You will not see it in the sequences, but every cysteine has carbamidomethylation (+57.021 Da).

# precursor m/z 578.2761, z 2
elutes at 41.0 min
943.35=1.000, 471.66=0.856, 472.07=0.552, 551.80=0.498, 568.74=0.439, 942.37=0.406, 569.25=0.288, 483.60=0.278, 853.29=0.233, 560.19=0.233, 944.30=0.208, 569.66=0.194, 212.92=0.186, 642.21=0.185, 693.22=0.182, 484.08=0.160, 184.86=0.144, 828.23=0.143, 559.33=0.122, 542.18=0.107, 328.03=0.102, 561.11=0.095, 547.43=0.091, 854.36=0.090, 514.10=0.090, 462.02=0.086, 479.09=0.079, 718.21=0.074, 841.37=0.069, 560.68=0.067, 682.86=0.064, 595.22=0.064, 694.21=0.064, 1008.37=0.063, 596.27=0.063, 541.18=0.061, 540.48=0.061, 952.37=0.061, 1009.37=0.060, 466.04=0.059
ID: IVDWYM[Oxidation]QGK (0.99)
Mods: oxidation on M6
Formula: C53H78N12O15S
Bonds covered: 5 of 8
Measured neutral mass: 1154.538 Da
Assigned peaks: 479.09 [y4], 642.21 [y5], 828.23 [y6], 943.35 [y7], 472.07 [y7^2], 212.92 [b2], 328.03 [b3], 514.10 [b4], 952.37 [b7], 462.02 [y4-NH3], 569.25 [parent-H2O^2], 944.30 [y7 isotope]

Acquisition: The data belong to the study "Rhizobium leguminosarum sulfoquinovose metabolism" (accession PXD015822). Sample from Rhizobium cf. leguminosarum. Experimental condition: material: whole cell lysate; treatment: sulfoquinovose. Proteins were subjected to digestion with trypsin. The peptide ions were fragmented by CID; the mass spectrometer was LTQ Orbitrap Elite. Fragment masses are of low resolution, good to about 0.5 m/z.